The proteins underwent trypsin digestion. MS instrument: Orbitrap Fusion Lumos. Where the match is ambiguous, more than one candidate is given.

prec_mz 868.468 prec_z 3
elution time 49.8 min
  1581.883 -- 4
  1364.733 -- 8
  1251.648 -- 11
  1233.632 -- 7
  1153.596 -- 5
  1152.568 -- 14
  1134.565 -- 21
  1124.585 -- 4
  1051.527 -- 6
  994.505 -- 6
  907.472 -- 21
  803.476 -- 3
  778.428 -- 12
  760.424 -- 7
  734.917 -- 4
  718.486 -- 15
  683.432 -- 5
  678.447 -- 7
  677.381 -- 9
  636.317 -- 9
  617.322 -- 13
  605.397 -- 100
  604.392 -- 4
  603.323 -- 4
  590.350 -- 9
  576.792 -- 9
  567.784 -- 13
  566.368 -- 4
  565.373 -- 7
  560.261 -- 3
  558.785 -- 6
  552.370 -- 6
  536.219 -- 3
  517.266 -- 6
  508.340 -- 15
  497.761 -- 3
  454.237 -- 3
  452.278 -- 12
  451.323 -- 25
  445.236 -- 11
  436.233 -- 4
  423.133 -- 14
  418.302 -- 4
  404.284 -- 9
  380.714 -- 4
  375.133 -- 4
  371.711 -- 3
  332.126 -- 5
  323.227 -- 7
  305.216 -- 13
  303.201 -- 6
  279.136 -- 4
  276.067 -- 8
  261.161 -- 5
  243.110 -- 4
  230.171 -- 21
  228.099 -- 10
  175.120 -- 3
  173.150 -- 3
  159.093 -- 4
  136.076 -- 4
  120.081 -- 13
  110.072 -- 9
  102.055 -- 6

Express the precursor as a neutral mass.
2602.382 Da, obtained as 3 × (m/z − 1.00728).

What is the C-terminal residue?
K = lysine.

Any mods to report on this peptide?
Yep: a TMTpro tag on the N-terminus, carbamidomethylation on C13 and a TMTpro tag on K19.

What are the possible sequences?
[+304.2071]-VGESTESGTVIFC[+57.0215]DVLPGK[+304.2071] (high)

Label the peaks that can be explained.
[(102.06, "Imm-E"), (120.08, "Imm-F"), (261.16, "int(IF)"), (276.07, "int(C[+57.0215]D)"), (303.20, "y3++"), (305.22, "tag ion"), (375.13, "int(C[+57.0215]DV)"), (404.28, "b1"), (423.13, "int(FC[+57.0215]D)"), (451.32, "y1"), (508.34, "y2"), (536.22, "int(IFC[+57.0215]D)"), (590.35, "b3"), (605.40, "y3"), (677.38, "b4"), (718.49, "y4"), (760.42, "b5-H2O"), (778.43, "b5"), (907.47, "b6"), (994.51, "b7"), (1051.53, "b8"), (1124.59, "a9"), (1134.57, "b9-H2O"), (1152.57, "b9"), (1233.63, "b10-H2O"), (1251.65, "b10"), (1364.73, "b11")]

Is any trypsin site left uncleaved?
No.